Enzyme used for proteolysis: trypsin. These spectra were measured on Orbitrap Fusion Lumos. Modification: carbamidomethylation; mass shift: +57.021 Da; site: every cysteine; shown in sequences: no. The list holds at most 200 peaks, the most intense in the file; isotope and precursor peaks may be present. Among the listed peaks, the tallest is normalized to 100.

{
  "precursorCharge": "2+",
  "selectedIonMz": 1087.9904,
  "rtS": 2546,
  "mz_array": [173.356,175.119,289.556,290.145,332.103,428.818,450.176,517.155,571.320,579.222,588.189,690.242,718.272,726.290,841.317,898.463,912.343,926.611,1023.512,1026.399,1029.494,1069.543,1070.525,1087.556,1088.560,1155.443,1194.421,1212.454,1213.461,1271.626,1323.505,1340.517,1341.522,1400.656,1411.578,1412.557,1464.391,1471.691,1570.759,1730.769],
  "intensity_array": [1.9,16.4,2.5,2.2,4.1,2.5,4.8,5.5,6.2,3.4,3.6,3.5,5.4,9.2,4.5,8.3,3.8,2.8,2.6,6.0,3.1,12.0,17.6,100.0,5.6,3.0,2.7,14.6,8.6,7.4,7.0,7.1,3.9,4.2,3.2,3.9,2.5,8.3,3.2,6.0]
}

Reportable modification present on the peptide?
Yes. What should be reported: deamidation on Q15.

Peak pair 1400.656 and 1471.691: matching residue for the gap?
Difference 71.035, in line with alanine (A) (residue mass 71.037).

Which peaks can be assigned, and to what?
y1: 175.119
y5: 571.320
y8: 898.463
y9: 1029.494
y12: 1271.626
y13: 1400.656
y14: 1471.691
y15: 1570.759
y16: 1730.769
b3: 332.103
b5-17: 588.189

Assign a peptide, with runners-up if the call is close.
NGCICVAEGANMPTQ[Deamidated]PEAVR
Match probability: 0.95
Could also be: none close